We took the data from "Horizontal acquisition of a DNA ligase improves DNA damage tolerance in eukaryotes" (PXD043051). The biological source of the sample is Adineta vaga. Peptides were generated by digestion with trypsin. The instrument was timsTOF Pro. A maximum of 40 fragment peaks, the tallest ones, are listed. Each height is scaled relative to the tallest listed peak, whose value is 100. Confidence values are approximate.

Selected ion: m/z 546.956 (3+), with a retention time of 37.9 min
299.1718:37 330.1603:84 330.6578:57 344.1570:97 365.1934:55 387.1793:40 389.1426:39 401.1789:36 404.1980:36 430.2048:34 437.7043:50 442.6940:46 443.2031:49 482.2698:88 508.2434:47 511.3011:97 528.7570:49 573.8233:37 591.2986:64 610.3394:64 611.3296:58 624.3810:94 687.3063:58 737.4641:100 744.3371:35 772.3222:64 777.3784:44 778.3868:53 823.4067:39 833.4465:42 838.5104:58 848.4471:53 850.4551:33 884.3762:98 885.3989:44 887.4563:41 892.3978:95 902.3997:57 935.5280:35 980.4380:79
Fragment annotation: [(511.3011, "y4"), (624.3810, "y5 +L"), (737.4641, "y6 +L"), (838.5104, "y7 +T"), (573.8233, "y11^2"), (687.3063, "b6"), (344.1570, "b6^2"), (744.3371, "b7 +G"), (401.1789, "b8^2 +G"), (902.3997, "b9 +T"), (508.2434, "b10^2 +L"), (935.5280, "y9-NH3"), (884.3762, "b9-H2O"), (442.6940, "b9-H2O^2"), (365.1934, "int. LNH")]
Hits:
1. C[+39.9949]IVHGHGGTLLNHLK (confidence 0.70)
2. anything else (confidence 0.30)
Precursor neutral mass: 1637.846 Da